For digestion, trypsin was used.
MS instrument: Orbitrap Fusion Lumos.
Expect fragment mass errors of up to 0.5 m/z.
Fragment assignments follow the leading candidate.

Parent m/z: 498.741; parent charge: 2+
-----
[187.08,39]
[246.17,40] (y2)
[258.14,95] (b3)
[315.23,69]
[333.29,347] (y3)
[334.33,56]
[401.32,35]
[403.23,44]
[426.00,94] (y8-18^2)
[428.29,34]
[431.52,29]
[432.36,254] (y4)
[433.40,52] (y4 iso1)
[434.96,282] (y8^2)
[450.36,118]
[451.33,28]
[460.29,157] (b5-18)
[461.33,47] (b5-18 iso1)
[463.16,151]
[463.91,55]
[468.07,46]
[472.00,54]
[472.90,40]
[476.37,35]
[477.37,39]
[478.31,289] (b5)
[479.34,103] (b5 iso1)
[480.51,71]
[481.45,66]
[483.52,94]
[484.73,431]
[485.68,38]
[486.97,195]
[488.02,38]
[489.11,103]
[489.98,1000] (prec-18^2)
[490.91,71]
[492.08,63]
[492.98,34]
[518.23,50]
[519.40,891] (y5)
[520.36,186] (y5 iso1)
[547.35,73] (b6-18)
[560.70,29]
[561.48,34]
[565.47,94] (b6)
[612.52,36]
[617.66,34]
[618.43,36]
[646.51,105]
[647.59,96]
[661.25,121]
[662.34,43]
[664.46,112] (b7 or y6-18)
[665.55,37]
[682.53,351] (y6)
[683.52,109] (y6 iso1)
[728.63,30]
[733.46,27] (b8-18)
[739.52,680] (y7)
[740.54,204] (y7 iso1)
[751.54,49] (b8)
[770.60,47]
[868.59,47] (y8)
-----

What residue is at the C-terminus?
R, arginine.

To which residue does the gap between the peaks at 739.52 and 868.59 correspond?
For a gap of 129.07, the match is glutamate (E), with residue mass 129.04.

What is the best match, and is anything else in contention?
AGEGYSVSAR
Match probability: 0.99
Alternative assignments: none